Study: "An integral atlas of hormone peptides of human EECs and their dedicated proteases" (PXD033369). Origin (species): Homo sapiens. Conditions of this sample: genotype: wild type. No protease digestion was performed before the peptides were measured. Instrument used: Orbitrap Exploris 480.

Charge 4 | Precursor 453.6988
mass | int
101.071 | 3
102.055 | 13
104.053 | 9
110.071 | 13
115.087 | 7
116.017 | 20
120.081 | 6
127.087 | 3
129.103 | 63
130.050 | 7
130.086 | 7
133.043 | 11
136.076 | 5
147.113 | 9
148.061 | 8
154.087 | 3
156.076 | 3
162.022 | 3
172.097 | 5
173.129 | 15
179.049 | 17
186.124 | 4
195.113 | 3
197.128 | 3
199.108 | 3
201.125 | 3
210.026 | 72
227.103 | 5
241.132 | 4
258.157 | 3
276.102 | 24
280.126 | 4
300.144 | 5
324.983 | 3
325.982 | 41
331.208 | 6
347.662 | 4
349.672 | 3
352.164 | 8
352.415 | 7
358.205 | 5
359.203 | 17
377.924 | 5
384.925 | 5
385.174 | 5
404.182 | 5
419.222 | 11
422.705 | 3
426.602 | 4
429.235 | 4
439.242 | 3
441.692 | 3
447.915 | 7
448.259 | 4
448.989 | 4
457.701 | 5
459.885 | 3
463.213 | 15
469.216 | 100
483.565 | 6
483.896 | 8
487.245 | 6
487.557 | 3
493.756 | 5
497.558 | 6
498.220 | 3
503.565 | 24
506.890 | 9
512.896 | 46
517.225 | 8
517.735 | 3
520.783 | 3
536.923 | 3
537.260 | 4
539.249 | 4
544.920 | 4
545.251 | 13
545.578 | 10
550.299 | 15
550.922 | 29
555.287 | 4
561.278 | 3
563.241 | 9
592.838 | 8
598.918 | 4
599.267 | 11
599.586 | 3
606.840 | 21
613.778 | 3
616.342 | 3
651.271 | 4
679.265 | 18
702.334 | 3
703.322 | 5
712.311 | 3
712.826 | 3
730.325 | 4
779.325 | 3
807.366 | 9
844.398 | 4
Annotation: 102.055 is imm(E) | 104.053 is imm(M) | 133.043 is imm(C(cam)) | 179.049 is y1 | 241.132 is b2-NH3 | 258.157 is b2 | 276.102 is y2 | 404.182 is b6 2+ | 469.216 is b11 3+ | 512.896 is b12 3+ | 517.225 is b8 2+ | 545.251 is b13 3+ | 563.241 is y4 | 651.271 is a5 | 679.265 is b5 | 703.322 is b11 2+ | 730.325 is int(PESERM) | 779.325 is y6 | 807.366 is b6
Likeliest peptide: TRC(+57.02)C(+57.02)TKPESERMPC(+57.02) [0.99]
Modified residues: carbamidomethylation on C3, carbamidomethylation on C4 and carbamidomethylation on C14
Mass error: +4.3 ppm
Intensity explained: 31%
Bonds covered: 8 of 13
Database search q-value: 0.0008
Protein's organism: Bos taurus
Precursor neutral mass: 1810.766 Da